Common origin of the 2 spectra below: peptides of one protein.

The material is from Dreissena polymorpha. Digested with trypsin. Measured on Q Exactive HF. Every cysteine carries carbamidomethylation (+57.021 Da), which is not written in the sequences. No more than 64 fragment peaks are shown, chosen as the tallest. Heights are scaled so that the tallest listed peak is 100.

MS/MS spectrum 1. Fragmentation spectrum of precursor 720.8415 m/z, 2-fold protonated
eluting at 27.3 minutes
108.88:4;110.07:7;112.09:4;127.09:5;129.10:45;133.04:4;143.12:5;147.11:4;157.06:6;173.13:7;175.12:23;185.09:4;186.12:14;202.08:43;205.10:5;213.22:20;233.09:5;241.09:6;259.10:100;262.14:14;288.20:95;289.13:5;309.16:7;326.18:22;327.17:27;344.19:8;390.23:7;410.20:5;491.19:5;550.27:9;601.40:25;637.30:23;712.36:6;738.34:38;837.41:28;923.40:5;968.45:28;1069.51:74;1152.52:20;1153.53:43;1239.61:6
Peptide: SNGITMVTSCKDK, firm, 99%
Fragment annotation:
mz,ion
147.11,y1
262.14,y2
390.23,y3
550.27,y4
637.30,y5
738.34,y6
837.41,y7
968.45,y8
1069.51,y9
1239.61,y11
202.08,b2
259.10,b3
129.10,y1-H2O
410.20,y7-H2O²⁺
241.09,b3-H2O
205.10,internal TM-CO
233.09,internal TM
289.13,internal CK
133.04,C(cam) immonium

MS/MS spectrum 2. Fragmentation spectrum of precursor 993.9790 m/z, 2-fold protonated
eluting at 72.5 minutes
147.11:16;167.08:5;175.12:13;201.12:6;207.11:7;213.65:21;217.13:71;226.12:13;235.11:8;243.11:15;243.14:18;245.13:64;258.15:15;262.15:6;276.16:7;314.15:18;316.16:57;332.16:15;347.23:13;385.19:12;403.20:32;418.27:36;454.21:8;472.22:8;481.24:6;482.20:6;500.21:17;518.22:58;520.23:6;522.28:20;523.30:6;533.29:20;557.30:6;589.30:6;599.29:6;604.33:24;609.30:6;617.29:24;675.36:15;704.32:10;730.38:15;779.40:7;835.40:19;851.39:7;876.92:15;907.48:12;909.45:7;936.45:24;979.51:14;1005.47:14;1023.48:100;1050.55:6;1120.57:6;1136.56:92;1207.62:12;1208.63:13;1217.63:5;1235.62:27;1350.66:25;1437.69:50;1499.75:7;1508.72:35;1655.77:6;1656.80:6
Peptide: FSPFASDVISTCAADATVK, firm, 99%
Fragment annotation:
mz,ion
147.11,y1
347.23,y3
418.27,y4
533.29,y5
604.33,y6
675.36,y7
835.40,y8
936.45,y9
1023.48,y10
1136.56,y11
1235.62,y12
1350.66,y13
1437.69,y14
1508.72,y15
876.92,y17²⁺
235.11,b2
332.16,b3
851.39,b8
1005.47,y10-H2O
1217.63,y12-H2O
314.15,b3-H2O
207.11,a2
201.12,internal IS
217.13,internal PF-CO
245.13,internal PF
316.16,internal PFA
403.20,internal SPFA
518.22,internal PFASD
617.29,internal PFASDV

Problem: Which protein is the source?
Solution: Coronin (DPMN_056136, A0A9D4CR63).

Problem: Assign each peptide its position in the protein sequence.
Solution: FSPFASDVISTCAADATVK (86-104), SNGITMVTSCKDK (184-196).

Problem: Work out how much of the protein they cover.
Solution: In residues: 32 of 429, or 7%.